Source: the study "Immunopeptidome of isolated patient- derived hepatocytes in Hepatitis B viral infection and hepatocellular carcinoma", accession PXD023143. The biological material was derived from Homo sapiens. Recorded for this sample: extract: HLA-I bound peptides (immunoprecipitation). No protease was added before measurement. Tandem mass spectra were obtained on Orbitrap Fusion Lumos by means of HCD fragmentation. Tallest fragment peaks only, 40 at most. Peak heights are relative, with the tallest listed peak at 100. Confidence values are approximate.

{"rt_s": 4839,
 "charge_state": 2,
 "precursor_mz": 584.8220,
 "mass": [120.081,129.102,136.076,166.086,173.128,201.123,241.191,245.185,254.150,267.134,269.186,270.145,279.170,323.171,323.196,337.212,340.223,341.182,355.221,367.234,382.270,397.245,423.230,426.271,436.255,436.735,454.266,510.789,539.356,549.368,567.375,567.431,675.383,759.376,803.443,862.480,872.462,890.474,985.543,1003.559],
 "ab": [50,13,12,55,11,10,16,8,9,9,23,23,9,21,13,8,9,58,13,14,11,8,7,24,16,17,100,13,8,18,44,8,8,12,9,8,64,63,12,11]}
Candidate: LPVHLDQSIF (0.90)
PTMs: none; Elemental formula: C55H85N13O15; Monoisotopic mass: 1167.6288 Da; Error: +0.5 ppm; Bonds covered: 4 of 9; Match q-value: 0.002; Species: Homo sapiens; Stretches of unproven order: L1-D6
What each peak is: [(120.081, "imm F"), (166.086, "y1"), (279.170, "y2"), (436.735, "b8-H2O++"), (675.383, "b6"), (803.443, "b7"), (862.480, "a8"), (872.462, "b8-H2O"), (890.474, "b8"), (985.543, "b9-H2O"), (1003.559, "b9")]